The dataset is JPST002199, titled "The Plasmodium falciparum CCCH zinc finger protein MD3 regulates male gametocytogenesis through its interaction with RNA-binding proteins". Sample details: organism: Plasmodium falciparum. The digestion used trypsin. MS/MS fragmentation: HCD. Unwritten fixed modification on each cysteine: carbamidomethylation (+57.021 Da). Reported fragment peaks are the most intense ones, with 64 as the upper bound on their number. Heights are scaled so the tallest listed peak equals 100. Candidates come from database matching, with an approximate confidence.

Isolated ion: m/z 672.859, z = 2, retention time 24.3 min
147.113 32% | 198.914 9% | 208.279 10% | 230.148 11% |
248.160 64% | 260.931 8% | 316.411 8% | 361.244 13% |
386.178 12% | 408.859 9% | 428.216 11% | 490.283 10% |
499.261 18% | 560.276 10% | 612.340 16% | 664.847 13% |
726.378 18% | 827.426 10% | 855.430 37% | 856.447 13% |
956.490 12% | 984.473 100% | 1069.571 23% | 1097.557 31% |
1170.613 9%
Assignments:
| m/z | ion |
|---|---|
| 147.113 | y1 |
| 248.160 | y2 |
| 361.244 | y3 |
| 490.283 | y4 |
| 386.178 | b3 |
| 499.261 | b4 |
| 612.340 | b5 |
| 855.430 | b7 |
| 428.216 | b7^2+ |
| 984.473 | b8 |
| 1097.557 | b9 |
| 230.148 | y2-H2O |
Putative IDs:
#1 RNDILNEEITK (0.99)
Chemical formula: C56H97N17O21
Matched intensity: 70%
Bonds covered: 7 of 10
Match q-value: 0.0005
Measured neutral mass: 1343.703 Da
Order not fixed by the main ion series: R1-D3, N6-E7